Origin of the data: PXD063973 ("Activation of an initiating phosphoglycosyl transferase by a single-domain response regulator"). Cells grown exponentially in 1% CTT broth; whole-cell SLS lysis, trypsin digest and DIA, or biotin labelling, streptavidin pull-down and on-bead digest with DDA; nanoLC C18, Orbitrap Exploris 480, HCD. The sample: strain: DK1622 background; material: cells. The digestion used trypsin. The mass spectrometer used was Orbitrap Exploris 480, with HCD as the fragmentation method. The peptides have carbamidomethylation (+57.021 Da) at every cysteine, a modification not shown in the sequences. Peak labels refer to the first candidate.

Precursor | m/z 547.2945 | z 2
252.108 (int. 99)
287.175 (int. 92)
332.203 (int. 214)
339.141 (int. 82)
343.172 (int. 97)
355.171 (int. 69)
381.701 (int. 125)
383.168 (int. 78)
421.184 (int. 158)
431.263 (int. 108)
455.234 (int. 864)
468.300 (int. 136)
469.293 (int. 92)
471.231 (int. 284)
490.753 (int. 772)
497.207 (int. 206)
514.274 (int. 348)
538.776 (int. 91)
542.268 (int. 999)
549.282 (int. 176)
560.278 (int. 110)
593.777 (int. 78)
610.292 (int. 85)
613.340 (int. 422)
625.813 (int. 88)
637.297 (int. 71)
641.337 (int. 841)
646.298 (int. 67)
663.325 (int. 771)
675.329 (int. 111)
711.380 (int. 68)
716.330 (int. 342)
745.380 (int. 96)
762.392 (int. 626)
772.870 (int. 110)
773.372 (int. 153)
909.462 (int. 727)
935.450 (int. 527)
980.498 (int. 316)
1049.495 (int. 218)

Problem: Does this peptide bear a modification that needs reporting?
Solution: No, none.

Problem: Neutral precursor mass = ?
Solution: The neutral mass is 1092.574 Da, from (m/z − 1.00728) × 2.

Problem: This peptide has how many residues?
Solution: Number of residues: 9.

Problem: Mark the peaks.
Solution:
ion	m/z
y6^2	381.70
y3	421.18
b4	431.26
y7^2	455.23
y8^2	490.75
y4	549.28
y5-NH3	646.30
y5	663.33
y6	762.39
y7	909.46
y8	980.50

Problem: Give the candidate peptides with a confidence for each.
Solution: IAFVNKMDR, probability 90%; LAFVNKMDR, probability 5%
I/L variants: identical fragment masses.

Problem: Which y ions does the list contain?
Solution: y3, y4, y5, y6, y7 and y8.